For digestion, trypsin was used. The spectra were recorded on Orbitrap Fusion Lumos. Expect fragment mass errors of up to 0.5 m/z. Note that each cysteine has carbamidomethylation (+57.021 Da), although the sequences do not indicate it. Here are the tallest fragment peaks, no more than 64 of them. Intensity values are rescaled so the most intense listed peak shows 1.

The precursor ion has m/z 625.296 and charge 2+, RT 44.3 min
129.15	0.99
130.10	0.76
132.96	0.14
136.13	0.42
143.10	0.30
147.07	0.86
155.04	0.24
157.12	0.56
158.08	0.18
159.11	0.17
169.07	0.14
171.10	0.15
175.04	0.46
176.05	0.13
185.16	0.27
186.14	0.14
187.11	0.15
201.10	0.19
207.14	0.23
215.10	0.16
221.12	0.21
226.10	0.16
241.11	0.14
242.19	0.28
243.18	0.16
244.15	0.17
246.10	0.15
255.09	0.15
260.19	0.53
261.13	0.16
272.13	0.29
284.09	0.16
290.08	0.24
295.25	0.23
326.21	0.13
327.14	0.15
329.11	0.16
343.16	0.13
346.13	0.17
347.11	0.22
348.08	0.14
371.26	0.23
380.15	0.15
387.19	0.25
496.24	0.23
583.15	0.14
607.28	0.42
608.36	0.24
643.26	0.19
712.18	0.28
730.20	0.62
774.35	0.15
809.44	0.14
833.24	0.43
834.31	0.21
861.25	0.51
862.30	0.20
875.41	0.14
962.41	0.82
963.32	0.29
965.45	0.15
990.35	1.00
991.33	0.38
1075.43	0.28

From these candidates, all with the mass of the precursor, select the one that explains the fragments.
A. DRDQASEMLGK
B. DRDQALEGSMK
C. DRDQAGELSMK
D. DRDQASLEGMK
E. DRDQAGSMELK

DRDQAGSMELK (E). Matching b and y ions: 3 for A, 3 for B, 5 for C, 3 for D and 9 for E.

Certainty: 99%
Labelled peaks: [(147.07, "y1"), (260.19, "y2"), (607.28, "y5"), (272.13, "b2"), (387.19, "b3"), (643.26, "b6"), (730.20, "b7"), (861.25, "b8"), (990.35, "b9"), (129.15, "y1-18"), (242.19, "y2-18"), (255.09, "b2-17"), (712.18, "b7-18"), (244.15, "a2"), (1075.43, "a10"), (862.30, "b8 iso1"), (991.33, "b9 iso1")]